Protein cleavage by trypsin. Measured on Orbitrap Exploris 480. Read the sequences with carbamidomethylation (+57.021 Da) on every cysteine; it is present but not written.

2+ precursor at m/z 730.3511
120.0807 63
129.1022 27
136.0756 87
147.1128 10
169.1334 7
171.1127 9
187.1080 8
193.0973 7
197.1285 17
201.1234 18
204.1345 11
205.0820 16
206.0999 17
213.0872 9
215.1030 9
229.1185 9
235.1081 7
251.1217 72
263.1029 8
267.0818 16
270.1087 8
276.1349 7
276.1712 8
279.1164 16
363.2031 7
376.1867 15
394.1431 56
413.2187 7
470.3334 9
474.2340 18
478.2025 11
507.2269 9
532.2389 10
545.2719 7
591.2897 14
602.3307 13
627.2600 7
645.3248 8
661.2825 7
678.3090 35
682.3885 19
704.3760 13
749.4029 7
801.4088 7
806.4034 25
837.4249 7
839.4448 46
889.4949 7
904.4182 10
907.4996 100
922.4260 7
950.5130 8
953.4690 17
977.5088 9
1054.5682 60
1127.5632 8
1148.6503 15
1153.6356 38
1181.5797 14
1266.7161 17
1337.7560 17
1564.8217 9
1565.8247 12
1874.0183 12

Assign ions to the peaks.
120.0807 -> imm F, 205.0820 -> y2, 251.1217 -> a2, 279.1164 -> b2, 376.1867 -> internal FDL, 394.1431 -> b3, 474.2340 -> internal PTFQ, 507.2269 -> b4, 545.2719 -> internal PTFQA, 591.2897 -> y10^2, 661.2825 -> y6-17, 678.3090 -> y6, 806.4034 -> y7, 953.4690 -> y8, 1127.5632 -> b9, 1181.5797 -> y10

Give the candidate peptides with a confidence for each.
MFDLFKPTFQAD
Estimated probability: 99%

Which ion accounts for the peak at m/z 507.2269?
Assignment for m/z 507.2269: b4, i.e. the first 4 residues (MFDL), charge 1+.

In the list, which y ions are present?
y2, y6, y7, y8 and y10.